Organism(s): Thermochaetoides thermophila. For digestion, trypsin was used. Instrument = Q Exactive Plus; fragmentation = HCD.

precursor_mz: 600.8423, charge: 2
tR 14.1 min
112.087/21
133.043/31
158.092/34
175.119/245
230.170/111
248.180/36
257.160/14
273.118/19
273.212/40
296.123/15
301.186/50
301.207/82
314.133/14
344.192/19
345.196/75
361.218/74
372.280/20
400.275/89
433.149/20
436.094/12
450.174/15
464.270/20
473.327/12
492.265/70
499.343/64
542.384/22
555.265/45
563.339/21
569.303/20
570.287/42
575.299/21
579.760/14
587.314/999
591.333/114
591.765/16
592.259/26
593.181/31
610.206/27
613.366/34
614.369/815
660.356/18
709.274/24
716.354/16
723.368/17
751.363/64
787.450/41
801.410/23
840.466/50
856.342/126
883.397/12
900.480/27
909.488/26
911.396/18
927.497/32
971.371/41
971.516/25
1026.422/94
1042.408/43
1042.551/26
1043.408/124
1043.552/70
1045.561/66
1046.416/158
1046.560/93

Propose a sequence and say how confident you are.
[+229.1629]-AVVDPESVR
ID confidence: 0.99

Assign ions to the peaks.
R-NH3 immonium = 112.087 | y(1)-NH3 = 158.092 | y(1) = 175.119 | intact tag = 230.170 | y(2)-NH3 = 257.160 | a(1) = 273.212 | int. PES-H2O = 296.123 | b(1) = 301.207 | int. PES = 314.133 | y(3)-NH3 = 344.192 | y(3) = 361.218 | a(2) = 372.280 | b(2) = 400.275 | b(3) = 499.343 | y(5)-H2O = 569.303 | y(5)-NH3 = 570.287 | y(5) = 587.314 | b(4) = 614.369 | y(7) = 801.410 | b(6) = 840.466 | y(8) = 900.480 | b(7)-H2O = 909.488 | b(7) = 927.497
Probable second peptide in the scan: [+229.1629]-DFVC[+57.0215]C[+57.0215]DR, 2+, precursor 600.77. Ions: y(3) = 450.174 | b(2) = 492.265 | b(3) = 591.333 | y(4) = 610.206 | y(5) = 709.274 | b(4) = 751.363 | y(6) = 856.342 | b(5) = 911.396 | b(6) = 1026.422